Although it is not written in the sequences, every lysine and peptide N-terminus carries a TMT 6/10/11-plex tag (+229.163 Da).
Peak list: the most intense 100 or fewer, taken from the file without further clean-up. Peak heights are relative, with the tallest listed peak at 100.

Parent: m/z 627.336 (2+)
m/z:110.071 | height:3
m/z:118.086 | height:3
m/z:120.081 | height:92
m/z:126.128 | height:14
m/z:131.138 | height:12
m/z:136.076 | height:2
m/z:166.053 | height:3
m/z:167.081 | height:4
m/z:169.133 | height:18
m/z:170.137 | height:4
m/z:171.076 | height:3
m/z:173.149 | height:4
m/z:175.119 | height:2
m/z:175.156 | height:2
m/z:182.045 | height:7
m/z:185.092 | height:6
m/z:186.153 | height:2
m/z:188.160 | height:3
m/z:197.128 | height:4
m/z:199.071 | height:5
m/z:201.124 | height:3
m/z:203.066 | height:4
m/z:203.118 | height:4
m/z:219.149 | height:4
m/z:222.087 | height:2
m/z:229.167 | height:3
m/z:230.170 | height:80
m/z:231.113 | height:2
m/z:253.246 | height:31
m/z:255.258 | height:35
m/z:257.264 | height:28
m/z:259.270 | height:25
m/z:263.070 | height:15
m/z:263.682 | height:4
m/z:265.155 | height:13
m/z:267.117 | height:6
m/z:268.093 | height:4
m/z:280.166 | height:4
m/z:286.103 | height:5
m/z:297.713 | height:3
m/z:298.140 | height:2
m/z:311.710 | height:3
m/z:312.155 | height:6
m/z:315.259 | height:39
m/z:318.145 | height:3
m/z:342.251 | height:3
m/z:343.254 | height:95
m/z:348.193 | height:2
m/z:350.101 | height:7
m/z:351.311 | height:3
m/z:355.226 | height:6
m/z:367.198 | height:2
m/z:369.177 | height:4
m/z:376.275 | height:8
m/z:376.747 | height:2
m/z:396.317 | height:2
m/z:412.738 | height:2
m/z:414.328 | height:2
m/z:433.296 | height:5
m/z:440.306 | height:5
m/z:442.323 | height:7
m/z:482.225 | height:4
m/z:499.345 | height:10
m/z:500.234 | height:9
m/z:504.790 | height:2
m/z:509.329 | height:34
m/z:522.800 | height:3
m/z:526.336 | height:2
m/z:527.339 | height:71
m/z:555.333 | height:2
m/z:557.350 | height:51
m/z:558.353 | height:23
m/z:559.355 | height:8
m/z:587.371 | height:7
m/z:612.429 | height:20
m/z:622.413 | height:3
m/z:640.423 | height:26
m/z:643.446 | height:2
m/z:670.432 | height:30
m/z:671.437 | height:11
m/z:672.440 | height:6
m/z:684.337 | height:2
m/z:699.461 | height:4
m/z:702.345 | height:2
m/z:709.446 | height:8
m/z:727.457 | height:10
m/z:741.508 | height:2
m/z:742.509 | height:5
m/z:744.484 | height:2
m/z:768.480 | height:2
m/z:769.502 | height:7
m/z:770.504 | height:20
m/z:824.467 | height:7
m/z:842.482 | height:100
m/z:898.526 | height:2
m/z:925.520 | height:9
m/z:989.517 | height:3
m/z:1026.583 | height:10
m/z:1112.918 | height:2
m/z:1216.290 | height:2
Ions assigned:
y1 118.086
y2 265.155
b1 343.254
b2 440.306
b3 527.339
b4 640.423
b5 727.457
b6 842.482
b7 989.517
y3-CH4SO 348.193
b3-H2O 509.329
b4-H2O 622.413
b5-H2O 709.446
b6-H2O 824.467
b7-CH4SO 925.520
a1 315.259
a3 499.345
a4 612.429
a5 699.461
int PS-H2O 167.081
int PS 185.092
int SL 201.124
int SD 203.066
int DM[+15.9949] 263.070
int SDM[+15.9949] 350.101
int PSLSD 500.234
immonium F 120.081
intact tag 230.170
tag reporter 126.128
tag reporter 131.138
Proposed peptide: LPSLSDM[+15.9949]FV
Probability: 99%
Formula: C54[13C]4H93N10[15N]O17S | Calculated mass: 1252.6576 Da | Backbone bonds with an ion: 8 of 8 | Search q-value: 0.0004 | Source protein: Water stress and hypersensitive response domain-containing protein (KIW84_033486, A0A9D4XVY5) | Residues: 274-282 | Species: Pisum sativum

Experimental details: Species: Lathyrus oleraceus subsp. oleraceus. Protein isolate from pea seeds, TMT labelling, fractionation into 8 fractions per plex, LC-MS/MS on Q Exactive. The protein sample was treated with trypsin for digestion. The spectra were recorded on Q Exactive.